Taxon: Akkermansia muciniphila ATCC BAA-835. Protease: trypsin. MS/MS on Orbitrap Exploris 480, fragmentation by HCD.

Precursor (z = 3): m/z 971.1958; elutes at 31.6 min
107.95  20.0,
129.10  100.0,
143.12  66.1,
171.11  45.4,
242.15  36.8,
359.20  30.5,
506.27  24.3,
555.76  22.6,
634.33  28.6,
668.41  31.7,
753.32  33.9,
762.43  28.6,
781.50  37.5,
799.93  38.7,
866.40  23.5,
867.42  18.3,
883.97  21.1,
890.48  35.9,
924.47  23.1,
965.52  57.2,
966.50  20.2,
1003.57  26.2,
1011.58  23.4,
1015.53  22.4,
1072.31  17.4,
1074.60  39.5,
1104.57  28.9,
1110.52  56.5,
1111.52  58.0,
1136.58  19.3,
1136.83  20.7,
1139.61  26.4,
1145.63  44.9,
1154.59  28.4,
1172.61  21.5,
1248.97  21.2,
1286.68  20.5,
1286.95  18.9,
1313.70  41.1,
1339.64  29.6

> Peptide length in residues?
Peptide length = 26 residues.

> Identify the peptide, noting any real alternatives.
IRDALVITEQSSPENLAALQKQFPSR
ID confidence: 99%
Other contenders: none close

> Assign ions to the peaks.
242.15  LQ internal
359.20  y3
506.27  y4
634.33  y5
668.41  b6
762.43  y6
781.50  b7
799.93  y14²⁺
883.97  b16²⁺
890.48  y7
965.52  prec-NH3³⁺
1003.57  y8
1011.58  b9
1015.53  y18²⁺
1074.60  y9
1139.61  b21²⁺
1145.63  y10
1313.70  b12